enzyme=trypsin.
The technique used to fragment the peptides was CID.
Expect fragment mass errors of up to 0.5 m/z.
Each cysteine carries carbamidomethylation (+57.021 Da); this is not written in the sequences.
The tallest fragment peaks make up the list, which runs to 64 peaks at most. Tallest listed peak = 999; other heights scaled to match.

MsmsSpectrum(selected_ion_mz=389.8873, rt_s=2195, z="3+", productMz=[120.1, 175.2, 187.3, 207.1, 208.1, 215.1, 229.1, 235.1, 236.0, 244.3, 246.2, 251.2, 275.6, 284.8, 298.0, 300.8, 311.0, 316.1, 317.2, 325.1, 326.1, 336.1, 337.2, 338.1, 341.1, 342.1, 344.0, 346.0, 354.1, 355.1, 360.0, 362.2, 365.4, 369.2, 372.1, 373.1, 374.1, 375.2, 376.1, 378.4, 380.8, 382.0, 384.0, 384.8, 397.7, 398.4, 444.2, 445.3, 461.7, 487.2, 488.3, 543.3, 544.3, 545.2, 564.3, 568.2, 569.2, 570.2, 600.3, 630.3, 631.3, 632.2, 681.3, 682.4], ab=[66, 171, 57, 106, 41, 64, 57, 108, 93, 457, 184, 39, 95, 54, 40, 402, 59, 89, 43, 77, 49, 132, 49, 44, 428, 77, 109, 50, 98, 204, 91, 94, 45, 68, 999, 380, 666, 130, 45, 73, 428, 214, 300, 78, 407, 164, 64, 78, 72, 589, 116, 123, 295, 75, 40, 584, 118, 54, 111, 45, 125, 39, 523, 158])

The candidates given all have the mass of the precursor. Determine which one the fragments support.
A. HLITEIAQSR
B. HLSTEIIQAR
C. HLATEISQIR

Select B (HLSTEIIQAR). Matched b and y ions: 5 for A, 17 for B and 4 for C.

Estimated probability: 99%
Labelled peaks: y3 (374.1) | y4 (487.2) | b5 (568.2) | b6 (681.3) | y4++ (244.3) | b6++ (341.1) | b7++ (397.7) | y5++ (300.8) | p-H2O+++ (384.0) | y2 (246.2) | y1 (175.2) | b6 13C (682.4) | y3 13C (375.2) | b5 13C (569.2) | y4 13C (488.3) | y5 (600.3) | b5-H2O++ (275.6) | b8++ (461.7) | y2-NH3 (229.1) | b5++ (284.8) | y6++ (365.4) | b2 (251.2)